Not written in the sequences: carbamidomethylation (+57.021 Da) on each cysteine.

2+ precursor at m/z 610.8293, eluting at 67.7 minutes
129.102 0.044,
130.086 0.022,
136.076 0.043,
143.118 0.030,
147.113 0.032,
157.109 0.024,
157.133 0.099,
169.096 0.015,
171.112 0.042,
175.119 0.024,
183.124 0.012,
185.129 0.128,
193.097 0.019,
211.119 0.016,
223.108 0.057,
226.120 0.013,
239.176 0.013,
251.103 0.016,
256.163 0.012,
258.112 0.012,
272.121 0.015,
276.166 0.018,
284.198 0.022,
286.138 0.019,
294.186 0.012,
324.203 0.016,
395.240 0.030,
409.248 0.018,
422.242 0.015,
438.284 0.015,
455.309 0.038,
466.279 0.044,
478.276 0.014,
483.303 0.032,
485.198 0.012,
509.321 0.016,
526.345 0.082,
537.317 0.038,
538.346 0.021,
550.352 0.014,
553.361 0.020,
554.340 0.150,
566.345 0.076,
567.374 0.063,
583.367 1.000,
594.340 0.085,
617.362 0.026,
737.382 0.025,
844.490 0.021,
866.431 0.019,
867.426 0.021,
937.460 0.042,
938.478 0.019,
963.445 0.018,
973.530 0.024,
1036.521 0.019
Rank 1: ALVAQ[+0.9840]AAADYVK, probable
Mass error: -0.7 ppm; Share of listed intensity explained: 18%; Cleavages seen: 6 of 11; Protein: Ribose-5-phosphate isomerase A (cbbI2, Q1LLK9); Position in protein: 8-19; Taxon: Cupriavidus metallidurans; Stretches of unproven order: A1-L2, A6-D9, Y10-V11
Fragment ions: b2 185.129, a2 157.133, y1-H2O 129.102, Imm-Y 136.076, y9 937.460, y1 147.113, y7 737.382, b3 284.198, y1-NH3 130.086, y10 1036.521, y8 866.431, y3 409.248

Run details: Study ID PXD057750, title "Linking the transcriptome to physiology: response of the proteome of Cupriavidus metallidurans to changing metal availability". The analysed material came from Cupriavidus metallidurans CH34. The sample: medium: Tris-buffered mineral salt medium with sodium gluconate. Proteins were proteolysed with trypsin. Setup: Orbitrap Exploris 480, HCD.